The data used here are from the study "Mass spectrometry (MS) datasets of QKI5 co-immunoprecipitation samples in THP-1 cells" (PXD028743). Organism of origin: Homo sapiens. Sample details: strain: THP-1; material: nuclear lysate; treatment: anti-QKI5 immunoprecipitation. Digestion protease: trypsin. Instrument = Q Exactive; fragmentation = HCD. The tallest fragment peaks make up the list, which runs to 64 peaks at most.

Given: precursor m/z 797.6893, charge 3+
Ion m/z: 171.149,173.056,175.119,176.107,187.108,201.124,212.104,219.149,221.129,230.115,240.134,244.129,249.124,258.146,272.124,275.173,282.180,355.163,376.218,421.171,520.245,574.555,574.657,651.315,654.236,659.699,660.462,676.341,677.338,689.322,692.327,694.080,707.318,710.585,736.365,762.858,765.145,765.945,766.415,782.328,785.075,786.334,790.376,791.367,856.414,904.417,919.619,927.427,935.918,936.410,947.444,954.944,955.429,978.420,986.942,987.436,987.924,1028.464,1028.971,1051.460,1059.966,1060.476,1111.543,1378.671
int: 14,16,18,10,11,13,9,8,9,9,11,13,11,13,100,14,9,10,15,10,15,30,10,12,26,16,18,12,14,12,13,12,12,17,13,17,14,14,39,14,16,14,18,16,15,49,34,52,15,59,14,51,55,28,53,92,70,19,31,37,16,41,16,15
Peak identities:
m/z 272.124: b3
m/z 987.436: y16^2 isotope
m/z 936.410: y15^2
m/z 986.942: y16^2
m/z 954.944: y16-64^2
m/z 904.417: y15-64^2
m/z 1060.476: y17^2
m/z 1051.460: y17-18^2
m/z 978.420: y16-17^2
m/z 791.367: y6
m/z 173.056: b2
m/z 376.218: y3
m/z 520.245: b5
m/z 1378.671: y11
m/z 275.173: y2
m/z 244.129: a3
m/z 258.146: y2-17
m/z 707.318: y17^3
m/z 676.341: y5
Best hit: GDVFTC[+57.0215]SVM[+15.9949]HEALHN[+0.9840]HYTQK (prob. 80%)